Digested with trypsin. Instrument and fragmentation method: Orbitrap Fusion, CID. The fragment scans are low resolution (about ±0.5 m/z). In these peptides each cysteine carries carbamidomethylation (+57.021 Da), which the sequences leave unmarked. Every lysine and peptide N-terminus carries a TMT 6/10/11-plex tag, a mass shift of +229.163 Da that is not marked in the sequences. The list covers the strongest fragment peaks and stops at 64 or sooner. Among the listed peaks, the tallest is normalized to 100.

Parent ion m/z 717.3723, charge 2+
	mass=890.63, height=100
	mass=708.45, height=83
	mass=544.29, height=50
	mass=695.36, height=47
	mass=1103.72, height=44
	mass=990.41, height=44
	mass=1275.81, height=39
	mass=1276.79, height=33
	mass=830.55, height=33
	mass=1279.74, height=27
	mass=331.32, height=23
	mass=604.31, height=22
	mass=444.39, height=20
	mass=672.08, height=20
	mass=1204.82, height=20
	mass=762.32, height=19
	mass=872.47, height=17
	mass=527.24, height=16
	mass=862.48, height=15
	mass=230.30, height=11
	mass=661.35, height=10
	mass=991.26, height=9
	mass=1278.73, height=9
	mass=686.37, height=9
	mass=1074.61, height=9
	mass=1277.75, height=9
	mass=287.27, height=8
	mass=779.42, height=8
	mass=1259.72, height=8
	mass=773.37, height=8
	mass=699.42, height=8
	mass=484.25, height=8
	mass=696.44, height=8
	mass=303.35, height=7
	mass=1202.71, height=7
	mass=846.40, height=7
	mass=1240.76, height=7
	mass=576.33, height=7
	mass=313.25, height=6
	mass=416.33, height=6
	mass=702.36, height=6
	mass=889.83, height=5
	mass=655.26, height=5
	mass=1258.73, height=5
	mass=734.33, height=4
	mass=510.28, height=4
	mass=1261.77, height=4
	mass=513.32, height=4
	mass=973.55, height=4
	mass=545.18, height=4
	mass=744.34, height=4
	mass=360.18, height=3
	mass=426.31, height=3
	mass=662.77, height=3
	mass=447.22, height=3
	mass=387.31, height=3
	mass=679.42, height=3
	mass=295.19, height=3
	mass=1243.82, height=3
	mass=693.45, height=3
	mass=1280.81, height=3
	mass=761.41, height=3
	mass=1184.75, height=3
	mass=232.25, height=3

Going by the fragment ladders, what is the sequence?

Since the precursor at m/z 717.3723 has charge 2+, its neutral mass is 1432.730 Da.

y ions: C-terminus first, starting mass water plus a proton (19.018):
y2 232.25: +213.23 = maybe G + R, or N + V; order not shown
y3 360.18: +127.93 = Q
y4 447.22: +87.04 = S
y5 544.29: +97.07 = P
y6 672.08: +127.79 = Q
y7 773.37: +101.29 = T
y8 830.55: +57.18 = G
y9 990.41: +159.86 = C(+57.02)
y10 1103.72: +113.31 = L/I
How far from the last y ion to MH+? 330.02 = T with the terminal +229.16

b series, reading in from the N-terminus, initial value a proton (1.007):
b1 331.32: +330.31 = T with the terminal +229.16
b2 444.39: +113.07 = L/I
b3 604.31: +159.92 = C(+57.02)
b4 661.35: +57.04 = G
b5 762.32: +100.97 = T
b6 890.63: +128.31 = Q
b8 1074.61: +183.98 = maybe A + L/I, or P + S; order not shown
b9 1202.71: +128.10 = Q
b10 1259.72: +57.01 = G
What remains between the final b ion and the whole peptide (MH+, less water)? 156.01 = R

Sequence matched: TLCGTQPSQGR (theoretical mass 1432.730 Da). The masses do not tell L from I, so that choice is not read from the ladders.

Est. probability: 0.99
Fragment assignments: 232.25 (y2+), 360.18 (y3+), 447.22 (y4+), 544.29 (y5+), 672.08 (y6+), 773.37 (y7+), 387.31 (y7++), 830.55 (y8+), 990.41 (y9+), 1103.72 (y10+), 331.32 (b1+), 444.39 (b2+), 604.31 (b3+), 661.35 (b4+), 762.32 (b5+), 890.63 (b6+), 1074.61 (b8+), 1202.71 (b9+), 1259.72 (b10+), 527.24 (y5-NH3+), 655.26 (y6-NH3+), 973.55 (y9-NH3+), 426.31 (b2-H2O+), 744.34 (b5-H2O+), 872.47 (b6-H2O+), 1184.75 (b9-H2O+), 303.35 (a1+), 416.33 (a2+), 576.33 (a3+), 862.48 (a6+), 708.45 (precursor-H2O++), 545.18 (y5+ M+1), 991.26 (y9+ M+1)